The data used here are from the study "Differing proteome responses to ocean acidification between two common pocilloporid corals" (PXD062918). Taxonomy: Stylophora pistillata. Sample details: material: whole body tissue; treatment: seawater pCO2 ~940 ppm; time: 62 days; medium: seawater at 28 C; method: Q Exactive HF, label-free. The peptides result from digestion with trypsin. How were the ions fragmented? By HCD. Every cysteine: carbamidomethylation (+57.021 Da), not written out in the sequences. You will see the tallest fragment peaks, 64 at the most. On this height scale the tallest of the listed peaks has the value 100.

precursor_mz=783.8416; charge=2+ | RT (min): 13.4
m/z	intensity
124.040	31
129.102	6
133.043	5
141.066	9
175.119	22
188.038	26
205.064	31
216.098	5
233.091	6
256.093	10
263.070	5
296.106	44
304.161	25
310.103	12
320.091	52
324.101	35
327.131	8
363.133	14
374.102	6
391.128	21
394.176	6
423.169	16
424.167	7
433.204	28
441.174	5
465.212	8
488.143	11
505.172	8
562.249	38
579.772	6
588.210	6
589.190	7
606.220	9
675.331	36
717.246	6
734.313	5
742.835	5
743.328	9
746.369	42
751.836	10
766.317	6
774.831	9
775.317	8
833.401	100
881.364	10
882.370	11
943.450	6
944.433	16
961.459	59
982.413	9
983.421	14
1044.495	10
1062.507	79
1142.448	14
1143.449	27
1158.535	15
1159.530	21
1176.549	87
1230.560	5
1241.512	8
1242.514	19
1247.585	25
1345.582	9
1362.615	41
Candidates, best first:
#1 GM[+15.9949]DANTQSALEEER, 99%
Chemical formula: C60H99N19O28S
Theoretical neutral mass: 1565.6628 Da
Precursor mass error: +3.8 ppm
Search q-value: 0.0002
Protein: Rootletin (CROCC, A0A2B4S4W2)
Organism: Stylophora pistillata
Precursor neutral mass: 1565.669 Da
Explained peaks:
124.040	31	n/a
129.102	6	n/a
133.043	5	n/a
141.066	9	b2-CH4SO
175.119	22	y1
188.038	26	n/a
205.064	31	b2
216.098	5	int. NT
233.091	6	n/a
256.093	10	b3-CH4SO
263.070	5	int. M[+15.9949]D
296.106	44	n/a
304.161	25	y2
310.103	12	n/a
320.091	52	b3
324.101	35	n/a
327.131	8	b4-CH4SO
363.133	14	a4
374.102	6	n/a
391.128	21	b4
394.176	6	n/a
423.169	16	n/a
424.167	7	n/a
433.204	28	y3
441.174	5	b5-CH4SO
465.212	8	n/a
488.143	11	b5-NH3
505.172	8	b5
562.249	38	y4
579.772	6	y10-H2O++
588.210	6	b6-H2O
589.190	7	b6-NH3
606.220	9	b6
675.331	36	y5
717.246	6	b7-NH3
734.313	5	n/a
742.835	5	n/a
743.328	9	n/a
746.369	42	y6
751.836	10	precursor-CH4SO++
766.317	6	n/a
774.831	9	precursor-H2O++
775.317	8	n/a
833.401	100	y7
881.364	10	n/a
882.370	11	n/a
943.450	6	y8-H2O
944.433	16	y8-NH3
961.459	59	y8
982.413	9	n/a
983.421	14	n/a
1044.495	10	y9-H2O
1062.507	79	y9
1142.448	14	n/a
1143.449	27	n/a
1158.535	15	y10-H2O
1159.530	21	y10-NH3
1176.549	87	y10
1230.560	5	y11-NH3
1241.512	8	n/a
1242.514	19	n/a
1247.585	25	y11
1345.582	9	y12-NH3
1362.615	41	y12